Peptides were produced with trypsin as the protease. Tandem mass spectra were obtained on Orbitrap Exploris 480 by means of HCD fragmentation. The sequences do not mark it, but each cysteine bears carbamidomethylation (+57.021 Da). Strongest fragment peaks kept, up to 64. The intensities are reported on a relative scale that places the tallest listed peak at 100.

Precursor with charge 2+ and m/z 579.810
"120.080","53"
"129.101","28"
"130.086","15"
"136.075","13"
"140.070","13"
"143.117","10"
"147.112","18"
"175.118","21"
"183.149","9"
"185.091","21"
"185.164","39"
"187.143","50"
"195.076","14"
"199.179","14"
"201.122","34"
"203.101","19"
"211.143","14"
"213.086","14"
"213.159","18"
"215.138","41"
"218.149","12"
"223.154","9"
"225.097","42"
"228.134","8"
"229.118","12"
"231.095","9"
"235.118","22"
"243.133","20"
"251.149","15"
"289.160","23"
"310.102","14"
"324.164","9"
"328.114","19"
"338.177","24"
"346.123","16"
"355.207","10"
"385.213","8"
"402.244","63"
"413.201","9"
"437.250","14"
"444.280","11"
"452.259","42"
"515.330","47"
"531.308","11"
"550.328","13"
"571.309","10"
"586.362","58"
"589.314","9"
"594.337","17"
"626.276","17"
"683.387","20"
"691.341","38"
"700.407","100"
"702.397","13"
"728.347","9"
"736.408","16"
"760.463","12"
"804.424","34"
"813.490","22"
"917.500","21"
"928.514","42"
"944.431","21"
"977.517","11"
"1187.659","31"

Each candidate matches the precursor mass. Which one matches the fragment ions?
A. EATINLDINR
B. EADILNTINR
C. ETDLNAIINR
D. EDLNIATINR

C (ETDLNAIINR).

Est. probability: 99%
Peak annotations:
mz,ion
175.118,y1
203.101,a2
213.086,b2-18
231.095,b2
289.160,y2
328.114,b3-18
346.123,b3
385.213,y3-17
402.244,y3
515.330,y4
586.362,y5
626.276,b6-18
683.387,y6-17
700.407,y6
813.490,y7
928.514,y8